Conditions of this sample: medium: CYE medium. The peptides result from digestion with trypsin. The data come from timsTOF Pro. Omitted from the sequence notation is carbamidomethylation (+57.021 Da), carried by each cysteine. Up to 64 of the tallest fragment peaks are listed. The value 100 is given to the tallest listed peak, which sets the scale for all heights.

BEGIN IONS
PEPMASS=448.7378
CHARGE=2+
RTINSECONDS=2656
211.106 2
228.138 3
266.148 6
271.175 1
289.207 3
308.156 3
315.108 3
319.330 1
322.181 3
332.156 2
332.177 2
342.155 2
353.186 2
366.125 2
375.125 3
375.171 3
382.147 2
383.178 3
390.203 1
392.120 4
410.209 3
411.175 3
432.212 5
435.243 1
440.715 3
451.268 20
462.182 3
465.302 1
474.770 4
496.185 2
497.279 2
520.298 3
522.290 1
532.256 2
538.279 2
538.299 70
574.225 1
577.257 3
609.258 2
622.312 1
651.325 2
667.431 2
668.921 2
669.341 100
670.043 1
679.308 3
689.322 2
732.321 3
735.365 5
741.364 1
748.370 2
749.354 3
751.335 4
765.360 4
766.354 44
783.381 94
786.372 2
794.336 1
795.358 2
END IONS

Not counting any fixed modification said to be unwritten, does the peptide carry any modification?
Nope.

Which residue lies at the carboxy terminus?
Residue: arginine (R).

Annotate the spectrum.
451.268 (y(3)) | 538.299 (y(4)) | 669.341 (y(5)) | 783.381 (y(6)) | 228.138 (b(2)) | 271.175 (y(2)-NH3) | 520.298 (y(4)-H2O) | 651.325 (y(5)-H2O) | 765.360 (y(6)-H2O) | 766.354 (y(6)-NH3) | 211.106 (b(2)-NH3) | 382.147 (int MSY) | 496.185 (int NMSY)

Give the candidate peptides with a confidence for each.
- LNMSYLR (confidence 99%)

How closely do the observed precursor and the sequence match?
Referenced to the computed m/z of 448.7366, the error is +2.8 ppm.

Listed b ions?
b2.

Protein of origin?
SusC-like TonB-dependent receptor (Fjoh_4814, A5FAF5), residues 1018 to 1024.

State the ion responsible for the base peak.
The signal at m/z 669.341 corresponds to y(5), namely the last 5 residues (MSYLR), charge 1+.